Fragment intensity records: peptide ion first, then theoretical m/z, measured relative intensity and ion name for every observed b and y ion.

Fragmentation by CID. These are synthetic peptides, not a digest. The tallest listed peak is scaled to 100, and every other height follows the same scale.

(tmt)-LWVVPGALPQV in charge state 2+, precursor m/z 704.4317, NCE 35
343.254(56)(b1+) 456.282(8)(y4+) 628.402(4)(b3+)
681.393(44)(y7+) 727.470(48)(b4+) 780.461(3)(y8+)
952.582(13)(b7+) 1065.666(100)(b8+)

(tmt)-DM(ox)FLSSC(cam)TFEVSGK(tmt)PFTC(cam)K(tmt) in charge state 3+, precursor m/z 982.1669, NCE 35
345.197(16)(b1+) 376.276(19)(y1+) 441.241(1)(y5++)
492.233(2)(b2+) 536.306(7)(y2+) 619.870(13)(y6++)
637.354(9)(y3+) 639.301(7)(b3+) 648.381(21)(y7++)
691.897(18)(y8++) 741.431(40)(y9++) 752.385(13)(b4+)
784.422(4)(y4+) 805.952(6)(y10++) 839.417(8)(b5+)
879.487(6)(y11++) 881.475(100)(y5+) 926.449(10)(b6+)
930.010(23)(y12++) 1010.026(7)(y13++) 1032.513(79)(b14++)
1053.542(18)(y14++) 1081.039(4)(b15++) 1086.480(5)(b7+)
1097.058(23)(y15++) 1153.600(7)(y16++) 1154.573(16)(b16++)
1187.527(5)(b8+) 1205.097(5)(b17++) 1227.134(9)(y17++)
1238.733(8)(y6+) 1285.113(2)(b18++) 1295.755(22)(y7+)
1300.652(14)(y18++) 1334.596(8)(b9+) 1382.787(14)(y8+)
1463.638(8)(b10+) 1481.855(2)(y9+) 1562.707(5)(b11+)
1649.739(2)(b12+) 1706.760(1)(b13+)

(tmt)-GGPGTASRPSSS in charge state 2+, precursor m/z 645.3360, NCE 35
280.114(3)(y3+) 287.192(12)(b1+) 344.213(23)(b2+)
377.167(25)(y4+) 425.207(1)(y9++) 457.256(100)(b8++)
473.733(3)(y10++) 498.287(11)(b4+) 502.244(1)(y11++)
505.783(4)(b9++) 533.268(5)(y5+) 549.299(15)(b10++)
592.815(59)(b11++) 599.335(31)(b5+) 620.300(9)(y6+)
670.372(29)(b6+) 691.337(11)(y7+) 757.404(20)(b7+)
792.385(7)(y8+) 849.406(3)(y9+) 913.505(9)(b8+)
946.459(27)(y10+) 1003.480(16)(y11+) 1097.590(1)(b10+)

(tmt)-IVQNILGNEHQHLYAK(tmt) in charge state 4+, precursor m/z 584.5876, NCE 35
305.692(1)(y3++) 343.254(14)(b1+) 362.234(4)(y4++)
376.276(26)(y1+) 418.898(1)(y8+++) 430.763(4)(y5++)
442.323(15)(b2+) 447.313(29)(y2+) 456.912(5)(y9+++)
475.919(9)(y10+++) 494.793(6)(y6++) 513.614(38)(y11+++)
538.297(13)(b12+++) 551.309(8)(y12+++) 563.322(18)(y7++)
570.381(28)(b3+) 575.991(29)(b13+++) 610.376(35)(y3+)
627.843(5)(y8++) 630.346(27)(b14+++) 632.009(6)(y14+++)
654.025(5)(b15+++) 674.383(13)(b10++) 684.424(79)(b4+)
713.375(79)(y10++) 723.460(7)(y4+) 738.412(7)(b11++)
769.917(100)(y11++) 797.508(35)(b5+) 806.941(39)(b12++)
826.460(6)(y12++) 860.519(2)(y5+) 863.484(2)(b13++)
883.481(5)(y13++) 910.592(4)(b6+) 988.578(4)(y6+)